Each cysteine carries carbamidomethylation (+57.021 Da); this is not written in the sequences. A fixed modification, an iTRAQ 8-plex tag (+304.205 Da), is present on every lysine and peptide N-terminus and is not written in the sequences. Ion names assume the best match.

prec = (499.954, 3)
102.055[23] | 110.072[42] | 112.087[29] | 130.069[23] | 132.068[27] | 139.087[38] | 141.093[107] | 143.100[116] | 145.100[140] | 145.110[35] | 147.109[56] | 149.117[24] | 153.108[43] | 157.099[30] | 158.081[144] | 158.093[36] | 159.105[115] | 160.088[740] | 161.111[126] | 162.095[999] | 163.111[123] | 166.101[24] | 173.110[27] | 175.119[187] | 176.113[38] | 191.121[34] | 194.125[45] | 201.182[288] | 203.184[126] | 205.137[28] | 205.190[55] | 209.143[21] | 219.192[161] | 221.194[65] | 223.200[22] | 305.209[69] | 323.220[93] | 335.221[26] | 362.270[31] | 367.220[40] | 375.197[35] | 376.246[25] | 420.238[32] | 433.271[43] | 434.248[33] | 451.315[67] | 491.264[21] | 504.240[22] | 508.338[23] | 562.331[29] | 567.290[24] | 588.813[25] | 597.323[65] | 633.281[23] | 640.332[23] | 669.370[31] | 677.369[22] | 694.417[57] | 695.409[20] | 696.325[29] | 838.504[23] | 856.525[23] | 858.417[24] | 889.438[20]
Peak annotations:
m/z 102.06: immonium E
m/z 112.09: immonium R-NH3
m/z 158.09: y1-NH3
m/z 175.12: y1
m/z 375.20: y3
m/z 433.27: b1
m/z 504.24: y4
m/z 562.33: b4++
m/z 633.28: y5
What it could be:
1. QKEEAER, probability 0.85
2. other, probability 0.15
Modified residues: only the fixed ones; Molecular formula: C49[13C]14H108N18[15N]2O21; Calculated monoisotopic mass: 1496.8408 Da; Intensity explained: 8%; Cleavages seen: 5 of 6; Precursor neutral mass: 1496.840 Da; Residues whose order the peaks leave open: A5-E6

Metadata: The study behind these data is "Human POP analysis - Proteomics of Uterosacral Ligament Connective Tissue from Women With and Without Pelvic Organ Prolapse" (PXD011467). Sample from Homo sapiens. Recorded for this sample: material: uterosacral ligament connective tissue. The digest was prepared with trypsin. Recorded on Q Exactive.